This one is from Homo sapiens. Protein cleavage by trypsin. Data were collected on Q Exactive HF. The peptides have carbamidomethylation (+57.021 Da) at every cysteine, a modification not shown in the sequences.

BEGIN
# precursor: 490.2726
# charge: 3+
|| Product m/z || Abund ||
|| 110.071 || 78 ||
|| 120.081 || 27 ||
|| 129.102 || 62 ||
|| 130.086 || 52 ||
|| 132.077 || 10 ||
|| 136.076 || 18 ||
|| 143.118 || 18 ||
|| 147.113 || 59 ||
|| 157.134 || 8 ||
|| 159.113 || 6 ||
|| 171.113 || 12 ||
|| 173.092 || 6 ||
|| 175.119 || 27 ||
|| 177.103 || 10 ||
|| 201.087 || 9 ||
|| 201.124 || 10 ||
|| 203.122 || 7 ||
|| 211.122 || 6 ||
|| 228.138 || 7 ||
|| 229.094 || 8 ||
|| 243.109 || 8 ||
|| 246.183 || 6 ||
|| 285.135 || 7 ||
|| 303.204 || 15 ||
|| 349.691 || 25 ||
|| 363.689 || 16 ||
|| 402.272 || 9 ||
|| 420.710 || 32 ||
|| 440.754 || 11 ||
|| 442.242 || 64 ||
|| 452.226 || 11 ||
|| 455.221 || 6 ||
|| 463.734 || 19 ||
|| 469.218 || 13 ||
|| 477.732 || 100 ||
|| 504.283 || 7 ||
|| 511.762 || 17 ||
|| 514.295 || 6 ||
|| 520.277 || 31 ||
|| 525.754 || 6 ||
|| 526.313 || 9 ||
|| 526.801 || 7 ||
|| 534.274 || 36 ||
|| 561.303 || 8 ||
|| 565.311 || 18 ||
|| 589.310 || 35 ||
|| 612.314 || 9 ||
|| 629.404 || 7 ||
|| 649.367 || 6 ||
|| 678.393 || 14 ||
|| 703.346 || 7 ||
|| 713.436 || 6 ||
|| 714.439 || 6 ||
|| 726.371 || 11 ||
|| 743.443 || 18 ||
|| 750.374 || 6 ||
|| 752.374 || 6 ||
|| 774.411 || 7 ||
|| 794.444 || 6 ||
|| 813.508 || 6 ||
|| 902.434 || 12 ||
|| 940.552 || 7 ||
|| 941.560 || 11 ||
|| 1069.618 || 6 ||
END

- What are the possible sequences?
    ARVDFHNNLVGVK - 99%

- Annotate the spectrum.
  H immonium 110.071 | F immonium 120.081 | y1-H2O+ 129.102 | y1-NH3+ 130.086 | y1+ 147.113 | b2-NH3+ 211.122 | internal-NN 229.094 | y2+ 246.183 | internal-FH 285.135 | y3+ 303.204 | b6++ 363.689 | y4+ 402.272 | b7++ 420.710 | y8++ 440.754 | b4+ 442.242 | b8-NH3++ 469.218 | b8++ 477.732 | y9++ 514.295 | b9++ 534.274 | b5+ 589.310 | b11++ 612.314 | y6+ 629.404 | b6+ 726.371 | y7+ 743.443

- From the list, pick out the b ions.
  b4, b5, b6, b7, b8, b9 and b11.

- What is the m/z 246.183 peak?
  m/z 246.183 is y2+: the last 2 residues (VK), charge 1+.

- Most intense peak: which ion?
  m/z 477.732: b8++, the first 8 residues (ARVDFHNN), charge 2+.